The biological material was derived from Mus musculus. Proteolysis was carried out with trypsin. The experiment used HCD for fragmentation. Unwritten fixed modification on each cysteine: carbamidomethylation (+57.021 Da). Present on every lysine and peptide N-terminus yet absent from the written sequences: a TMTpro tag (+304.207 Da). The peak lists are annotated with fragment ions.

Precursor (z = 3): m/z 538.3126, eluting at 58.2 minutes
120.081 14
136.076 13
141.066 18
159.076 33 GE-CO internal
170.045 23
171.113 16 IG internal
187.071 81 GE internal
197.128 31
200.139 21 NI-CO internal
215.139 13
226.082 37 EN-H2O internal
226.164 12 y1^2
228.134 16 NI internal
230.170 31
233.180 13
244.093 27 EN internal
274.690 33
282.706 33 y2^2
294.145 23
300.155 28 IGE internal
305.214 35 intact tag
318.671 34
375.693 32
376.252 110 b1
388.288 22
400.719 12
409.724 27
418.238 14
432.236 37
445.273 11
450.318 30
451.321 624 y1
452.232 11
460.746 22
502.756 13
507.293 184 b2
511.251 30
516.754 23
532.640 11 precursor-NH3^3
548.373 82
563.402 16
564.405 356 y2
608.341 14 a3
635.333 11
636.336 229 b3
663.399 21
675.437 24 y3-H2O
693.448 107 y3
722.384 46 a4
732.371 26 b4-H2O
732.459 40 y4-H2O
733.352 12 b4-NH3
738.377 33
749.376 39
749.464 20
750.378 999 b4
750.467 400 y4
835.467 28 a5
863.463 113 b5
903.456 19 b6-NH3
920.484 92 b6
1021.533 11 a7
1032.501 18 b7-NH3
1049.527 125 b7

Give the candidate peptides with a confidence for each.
{"AMENIGELK": "99%"}

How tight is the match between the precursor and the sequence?
Computed m/z 538.3123, giving +0.5 ppm error.

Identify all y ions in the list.
y1, y2, y3 and y4.